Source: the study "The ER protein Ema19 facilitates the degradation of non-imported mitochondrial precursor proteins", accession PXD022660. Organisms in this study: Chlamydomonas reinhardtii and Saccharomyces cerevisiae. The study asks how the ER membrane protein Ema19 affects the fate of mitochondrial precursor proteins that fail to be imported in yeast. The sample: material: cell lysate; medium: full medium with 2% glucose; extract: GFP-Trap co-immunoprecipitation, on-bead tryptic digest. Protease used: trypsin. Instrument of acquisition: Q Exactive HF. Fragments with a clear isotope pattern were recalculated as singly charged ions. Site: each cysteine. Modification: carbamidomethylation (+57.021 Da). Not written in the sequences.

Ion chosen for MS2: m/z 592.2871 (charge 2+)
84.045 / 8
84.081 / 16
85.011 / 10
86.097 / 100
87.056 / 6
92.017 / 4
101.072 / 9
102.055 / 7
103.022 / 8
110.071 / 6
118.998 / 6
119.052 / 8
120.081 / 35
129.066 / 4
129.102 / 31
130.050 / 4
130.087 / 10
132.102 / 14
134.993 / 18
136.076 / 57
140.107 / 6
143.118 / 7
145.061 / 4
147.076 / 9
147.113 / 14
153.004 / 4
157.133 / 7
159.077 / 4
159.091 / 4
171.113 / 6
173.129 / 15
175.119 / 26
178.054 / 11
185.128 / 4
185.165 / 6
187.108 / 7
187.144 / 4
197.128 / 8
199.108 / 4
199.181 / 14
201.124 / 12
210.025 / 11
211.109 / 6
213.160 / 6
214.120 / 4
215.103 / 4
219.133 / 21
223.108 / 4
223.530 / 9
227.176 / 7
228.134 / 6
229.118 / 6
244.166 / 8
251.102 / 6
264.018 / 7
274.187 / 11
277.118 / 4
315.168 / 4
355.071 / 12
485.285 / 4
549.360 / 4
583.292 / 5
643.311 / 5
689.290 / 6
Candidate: VTCDVNIYSL
Certainty: 55%
Neutral mass: 1182.560 Da
Labelled peaks: imm. L/I 86.097 | imm. N 87.056 | y1 132.102 | imm. Y 136.076 | a2 173.129 | b2 201.124 | y2 219.133 | prec-H2O^2 583.292 | b6 689.290